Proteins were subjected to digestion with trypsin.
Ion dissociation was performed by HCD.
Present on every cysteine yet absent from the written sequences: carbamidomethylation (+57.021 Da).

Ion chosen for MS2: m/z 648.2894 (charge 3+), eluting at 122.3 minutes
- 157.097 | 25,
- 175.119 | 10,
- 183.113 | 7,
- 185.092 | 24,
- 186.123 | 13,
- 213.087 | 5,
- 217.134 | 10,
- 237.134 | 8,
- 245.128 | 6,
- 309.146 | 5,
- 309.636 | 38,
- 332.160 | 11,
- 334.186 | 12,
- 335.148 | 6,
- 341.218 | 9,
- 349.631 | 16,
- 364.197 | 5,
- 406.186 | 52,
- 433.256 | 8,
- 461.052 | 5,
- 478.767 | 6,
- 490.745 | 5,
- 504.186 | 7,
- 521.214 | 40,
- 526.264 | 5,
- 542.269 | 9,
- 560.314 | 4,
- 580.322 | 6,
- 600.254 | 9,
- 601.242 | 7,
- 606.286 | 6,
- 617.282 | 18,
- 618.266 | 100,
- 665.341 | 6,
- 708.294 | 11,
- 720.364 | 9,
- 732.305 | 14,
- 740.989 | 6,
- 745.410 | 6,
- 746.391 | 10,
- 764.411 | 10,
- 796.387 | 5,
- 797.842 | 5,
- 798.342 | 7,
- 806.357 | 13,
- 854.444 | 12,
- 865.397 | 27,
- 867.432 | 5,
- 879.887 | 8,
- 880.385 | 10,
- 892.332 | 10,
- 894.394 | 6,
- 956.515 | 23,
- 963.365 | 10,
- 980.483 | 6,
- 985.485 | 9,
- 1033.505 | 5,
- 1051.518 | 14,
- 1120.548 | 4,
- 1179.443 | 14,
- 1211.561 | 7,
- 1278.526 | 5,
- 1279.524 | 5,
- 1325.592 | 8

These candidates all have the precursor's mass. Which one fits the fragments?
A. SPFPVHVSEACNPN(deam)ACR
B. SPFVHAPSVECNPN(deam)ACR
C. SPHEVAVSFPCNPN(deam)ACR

Choice A, SPFPVHVSEACNPN(deam)ACR.

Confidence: 0.99
Fragment matches:
157.097  a2
175.119  y1
185.092  b2
213.087  internal PN(deam)
217.134  internal PF-CO
237.134  internal VH
245.128  internal PF
309.636  y5++
332.160  b3
334.186  internal PVH
335.148  y2
406.186  y3
433.256  internal PVHV
490.745  b9++
504.186  y4-NH3
521.214  y4
526.264  b10++
601.242  y5-NH3
618.266  y5
665.341  b6
708.294  y12++
732.305  y6
746.391  b7-H2O
764.411  b7
797.842  y14-NH3++
798.342  y14-NH3++ 13C
806.357  y14++
879.887  y15++
880.385  y15++ 13C
892.332  y7
980.483  b9
1033.505  b10-H2O
1051.518  b10
1179.443  y10
1211.561  b11
1278.526  y11
1279.524  y11 13C
1325.592  b12